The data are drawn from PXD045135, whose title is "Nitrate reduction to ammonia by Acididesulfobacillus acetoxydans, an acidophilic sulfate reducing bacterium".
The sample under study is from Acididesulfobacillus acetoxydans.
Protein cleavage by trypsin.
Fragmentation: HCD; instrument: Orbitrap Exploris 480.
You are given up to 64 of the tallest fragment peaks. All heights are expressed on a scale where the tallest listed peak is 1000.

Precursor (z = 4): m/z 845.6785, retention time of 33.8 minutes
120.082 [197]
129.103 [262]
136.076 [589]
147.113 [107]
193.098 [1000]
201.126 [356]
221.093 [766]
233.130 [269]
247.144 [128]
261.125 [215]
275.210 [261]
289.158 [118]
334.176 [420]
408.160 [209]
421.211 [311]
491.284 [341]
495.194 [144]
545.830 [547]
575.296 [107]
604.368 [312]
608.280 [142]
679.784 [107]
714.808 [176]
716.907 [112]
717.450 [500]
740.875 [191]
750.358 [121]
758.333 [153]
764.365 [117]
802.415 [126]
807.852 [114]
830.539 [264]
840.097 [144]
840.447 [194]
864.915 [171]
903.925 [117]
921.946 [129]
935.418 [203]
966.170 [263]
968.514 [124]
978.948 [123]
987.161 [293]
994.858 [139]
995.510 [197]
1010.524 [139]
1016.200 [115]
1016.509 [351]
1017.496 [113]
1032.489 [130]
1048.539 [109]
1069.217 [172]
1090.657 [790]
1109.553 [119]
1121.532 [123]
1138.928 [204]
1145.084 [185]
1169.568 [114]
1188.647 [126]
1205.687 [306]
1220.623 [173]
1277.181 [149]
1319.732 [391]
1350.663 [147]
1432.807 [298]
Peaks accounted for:
- 147.113: y1+
- 275.210: y2+
- 491.284: y4+
- 604.368: y5+
- 717.450: y6+
- 830.539: y7+
- 1090.657: y9+
- 545.830: y9++
- 1205.687: y10+
- 1319.732: y11+
- 1432.807: y12+
- 716.907: y12++
- 987.161: y25+++
- 221.093: b2+
- 334.176: b3+
- 421.211: b4+
- 129.103: y1-H2O+
- 1188.647: y10-NH3+
- 764.365: b7-CH4SO+
- 193.098: a2+
- 201.126: internal-IS
- 233.130: internal-PY-CO
- 261.125: internal-PY
- 408.160: internal-PYM[Oxidation]
- 495.194: internal-SPYM[Oxidation]
- 136.076: immonium Y
Sequence: GYISPYM[Oxidation]ITDTDKM[Oxidation]EAVLNDPYILITDKK (90%)
Mods: oxidation on M7 and oxidation on M14
Elemental formula: C151H239N33O50S2
Matched intensity: 61%
Backbone bonds with an ion: 13 of 28
Residues the ladder does not order: G1-Y2, P5-V17, P21-Y22, T26-D27